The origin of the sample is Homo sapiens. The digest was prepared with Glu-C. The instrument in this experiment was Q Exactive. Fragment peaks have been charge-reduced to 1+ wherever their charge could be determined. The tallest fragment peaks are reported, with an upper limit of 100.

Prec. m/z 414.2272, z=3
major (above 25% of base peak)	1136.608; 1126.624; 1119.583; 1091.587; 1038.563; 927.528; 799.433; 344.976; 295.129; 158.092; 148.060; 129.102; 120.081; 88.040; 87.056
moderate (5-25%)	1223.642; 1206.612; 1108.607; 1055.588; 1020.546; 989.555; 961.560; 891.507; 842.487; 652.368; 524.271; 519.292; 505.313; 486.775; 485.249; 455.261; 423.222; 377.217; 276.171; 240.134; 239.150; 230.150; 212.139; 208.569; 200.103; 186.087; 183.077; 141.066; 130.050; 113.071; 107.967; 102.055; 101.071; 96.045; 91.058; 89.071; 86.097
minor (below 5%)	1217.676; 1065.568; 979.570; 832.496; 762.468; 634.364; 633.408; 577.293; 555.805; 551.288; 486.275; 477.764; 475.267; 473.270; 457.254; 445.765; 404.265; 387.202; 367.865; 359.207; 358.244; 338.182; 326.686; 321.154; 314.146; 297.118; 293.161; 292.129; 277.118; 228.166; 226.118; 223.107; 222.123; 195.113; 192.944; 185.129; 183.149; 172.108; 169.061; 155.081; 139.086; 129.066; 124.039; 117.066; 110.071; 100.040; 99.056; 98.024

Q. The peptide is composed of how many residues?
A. Number of residues: 10.

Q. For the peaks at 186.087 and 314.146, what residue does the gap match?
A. Observed difference: 128.059. Matching residue: glutamine (Q). Residue mass: 128.059.

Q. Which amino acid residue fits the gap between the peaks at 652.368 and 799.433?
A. Gap 147.065: phenylalanine (F), residue mass 147.068.

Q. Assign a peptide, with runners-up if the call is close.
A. {"NAQKFKTKFE": "secure, 99%"}

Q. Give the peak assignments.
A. {"148.060": "y1", "295.129": "y2", "423.222": "y3", "524.271": "y4", "652.368": "y5", "326.686": "y5²⁺", "799.433": "y6", "927.528": "y7", "1055.588": "y8", "1126.624": "y9", "186.087": "b2", "314.146": "b3", "359.207": "b6²⁺", "130.050": "y1-H2O", "277.118": "y2-H2O", "455.261": "y7-H2O²⁺", "1038.563": "y8-NH3", "519.292": "y8-H2O²⁺", "1108.607": "y9-H2O", "169.061": "b2-NH3", "297.118": "b3-NH3", "87.056": "a1", "158.092": "a2", "172.108": "internal-AQ-CO", "200.103": "internal-AQ", "212.139": "internal-KT-H2O", "230.150": "internal-KT", "276.171": "internal-KF", "358.244": "internal-KTK", "377.217": "internal-FKT", "404.265": "internal-KFK", "475.267": "internal-AQKF", "505.313": "internal-KFKT", "101.071": "immonium Q", "102.055": "immonium E", "120.081": "immonium F"}

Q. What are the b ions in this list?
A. b2, b3 and b6.

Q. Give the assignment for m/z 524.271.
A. The annotation at m/z 524.271 is y4, which stands for the last 4 residues (TKFE), charge 1+.

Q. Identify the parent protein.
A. Ran-specific GTPase-activating protein (RANBP1, P43487), residues 147 to 156.

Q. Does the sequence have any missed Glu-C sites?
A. Zero missed sites.